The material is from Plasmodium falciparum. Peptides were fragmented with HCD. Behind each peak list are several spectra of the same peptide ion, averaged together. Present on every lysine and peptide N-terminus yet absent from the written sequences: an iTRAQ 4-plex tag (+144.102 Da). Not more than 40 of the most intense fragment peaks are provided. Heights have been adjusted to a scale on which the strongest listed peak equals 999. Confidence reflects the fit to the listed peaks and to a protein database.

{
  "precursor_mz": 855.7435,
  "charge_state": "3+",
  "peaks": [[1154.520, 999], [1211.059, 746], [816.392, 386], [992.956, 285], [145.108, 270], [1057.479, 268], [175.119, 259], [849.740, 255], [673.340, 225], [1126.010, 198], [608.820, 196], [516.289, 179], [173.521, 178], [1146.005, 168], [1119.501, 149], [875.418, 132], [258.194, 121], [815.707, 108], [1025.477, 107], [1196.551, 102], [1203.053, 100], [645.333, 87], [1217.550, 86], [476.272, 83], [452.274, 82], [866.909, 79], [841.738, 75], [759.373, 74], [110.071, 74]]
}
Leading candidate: IGHENVRHEETSSEGNENLNR [99%]
Calculated mass: 2564.2086 Da
Explained intensity: 76%
Backbone bonds with an ion: 12 of 20
Stretches of unproven order: N5-E9, S12-E14, N18-N20
Labelled peaks:
H immonium 110.071
cleaved tag 145.108
y(1)+ 175.119
b(1)+ 258.194
b(3)+ 452.274
y(4)+ 516.289
b(9)++ 608.820
y(5)+ 645.333
b(10)++ 673.340
y(6)+ 759.373
y(7)+ 816.392
parent-H2O+++ 849.740
b(14)-NH3++ 866.909
b(14)++ 875.418
y(17)++ 992.956
b(17)++ 1025.477
y(18)++ 1057.479
y(10)+ 1119.501
y(19)++ 1126.010
y(20)-NH3++ 1146.005
y(20)++ 1154.520